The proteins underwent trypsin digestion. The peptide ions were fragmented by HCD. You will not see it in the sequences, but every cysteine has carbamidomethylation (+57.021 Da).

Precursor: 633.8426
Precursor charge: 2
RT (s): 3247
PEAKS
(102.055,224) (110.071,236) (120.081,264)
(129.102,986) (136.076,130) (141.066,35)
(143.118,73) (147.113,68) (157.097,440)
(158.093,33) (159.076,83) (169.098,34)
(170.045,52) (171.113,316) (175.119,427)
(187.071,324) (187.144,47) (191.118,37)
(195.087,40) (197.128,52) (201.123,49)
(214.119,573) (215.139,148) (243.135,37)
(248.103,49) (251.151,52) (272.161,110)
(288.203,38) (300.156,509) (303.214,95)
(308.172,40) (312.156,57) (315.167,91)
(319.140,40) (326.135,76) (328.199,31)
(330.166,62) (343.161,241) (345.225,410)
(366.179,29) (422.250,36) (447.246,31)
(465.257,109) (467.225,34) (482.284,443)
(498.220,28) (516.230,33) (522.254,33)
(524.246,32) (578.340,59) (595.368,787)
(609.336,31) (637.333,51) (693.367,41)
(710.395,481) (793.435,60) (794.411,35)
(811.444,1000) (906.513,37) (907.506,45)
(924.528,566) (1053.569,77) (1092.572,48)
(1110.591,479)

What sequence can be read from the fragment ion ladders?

Precursor m/z 633.8426 at 2+ works out to 1265.671 Da neutral mass.

y fragments, read from the C-terminus, starting with one water and one proton (19.018):
y1 175.119: +156.101 = R
y2 288.203: +113.084 = L/I
y3 345.225: +57.022 = G
y4 482.284: +137.059 = H
y5 595.368: +113.084 = L/I
y6 710.395: +115.027 = D
y7 811.444: +101.049 = T
y8 924.528: +113.084 = L/I
y9 1053.569: +129.041 = E
y10 1110.591: +57.022 = G
The last y ion falls 156.09 short of MH+, which corresponds to possibly R, or G + V

The b-ion series, read from the N-terminus, with a start of 1.007 (one proton):
b? 157.097: +156.090 = possibly R, or G + V
b? 214.119: +57.022 = G
b? 343.161: +129.042 = E
b? 1092.572: +749.411 = a gap that this step does not resolve
Spacing between the final b ion and MH+ minus water: 156.10 = R

Putting the steps together: [gap 156.090]GELTDLHGLR. This is not a full sequence. Any L could be I.

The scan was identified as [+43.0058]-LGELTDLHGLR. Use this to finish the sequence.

156.090 = [+43.0058]-L (calculated 156.090)
Peptide mass: 1265.673 Da (calculated).

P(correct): 99%
Fragment annotation:
m/z 102.055: Imm-E
m/z 110.071: Imm-H
m/z 129.102: a1+
m/z 143.118: int(GL-CO)
m/z 157.097: b1+
m/z 158.093: y1-NH3+
m/z 159.076: int(GE-CO)
m/z 171.113: int(GL)
m/z 175.119: y1+
m/z 187.071: int(GE)
m/z 187.144: int(LT-CO)
m/z 195.087: int(HG)
m/z 197.128: int(LT-H2O)
m/z 214.119: b2+
m/z 215.139: int(LT)
m/z 243.135: int(EL)
m/z 251.151: int(LH)
m/z 288.203: y2+
m/z 300.156: int(GEL)
m/z 308.172: int(LHG)
m/z 312.156: int(LTD-H2O)
m/z 315.167: a3+
m/z 328.199: y3-NH3+
m/z 330.166: int(LTD)
m/z 343.161: b3+
m/z 345.225: y3+
m/z 366.179: int(DLH)
m/z 465.257: y4-NH3+
m/z 467.225: int(TDLH)
m/z 482.284: y4+
m/z 578.340: y5-NH3+
m/z 595.368: y5+
m/z 693.367: y6-NH3+
m/z 710.395: y6+
m/z 793.435: y7-H2O+
m/z 794.411: y7-NH3+
m/z 811.444: y7+
m/z 906.513: y8-H2O+
m/z 907.506: y8-NH3+
m/z 924.528: y8+
m/z 1053.569: y9+
m/z 1092.572: b10+
m/z 1110.591: y10+